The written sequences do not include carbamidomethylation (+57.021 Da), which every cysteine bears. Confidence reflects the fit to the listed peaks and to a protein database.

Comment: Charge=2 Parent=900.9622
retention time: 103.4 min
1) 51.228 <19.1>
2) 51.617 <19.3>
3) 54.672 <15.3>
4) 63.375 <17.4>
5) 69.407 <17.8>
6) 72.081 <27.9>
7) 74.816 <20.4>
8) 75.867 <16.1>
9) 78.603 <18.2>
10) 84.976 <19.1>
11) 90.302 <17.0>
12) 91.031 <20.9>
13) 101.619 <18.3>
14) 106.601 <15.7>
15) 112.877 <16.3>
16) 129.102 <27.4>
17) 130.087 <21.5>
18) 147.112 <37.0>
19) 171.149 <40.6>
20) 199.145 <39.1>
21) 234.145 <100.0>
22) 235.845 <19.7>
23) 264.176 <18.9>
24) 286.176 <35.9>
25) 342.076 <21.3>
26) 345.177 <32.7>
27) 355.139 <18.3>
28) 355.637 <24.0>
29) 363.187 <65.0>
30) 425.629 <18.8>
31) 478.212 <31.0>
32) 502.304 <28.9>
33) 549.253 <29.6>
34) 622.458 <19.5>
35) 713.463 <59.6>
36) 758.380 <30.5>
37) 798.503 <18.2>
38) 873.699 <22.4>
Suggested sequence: VVSPFHDIPLFADESK
Match confidence: 90%
Elemental formula: C84H125N19O25 | Bond coverage: 7 of 15 | Protein: Inorganic pyrophosphatase (CNAG_02545, J9VM09) | Protein positions: 48-63 | Measured neutral mass: 1799.910 Da
Fragment ions:
* 234.15 = y2
* 363.19 = y3
* 171.15 = a2
* 199.15 = b2
* 147.11 = y1
* 286.18 = b3
* 345.18 = y3-18
* 478.21 = y4
* 758.38 = y13(2+)
* 549.25 = y5
* 72.08 = immonium V
* 129.10 = y1-18
* 130.09 = y1-17

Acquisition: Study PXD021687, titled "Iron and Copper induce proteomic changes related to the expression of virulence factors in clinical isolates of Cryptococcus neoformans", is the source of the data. Sample origin: Cryptococcus neoformans VNI. The protein sample was treated with trypsin for digestion. These spectra were measured on Q Exactive HF.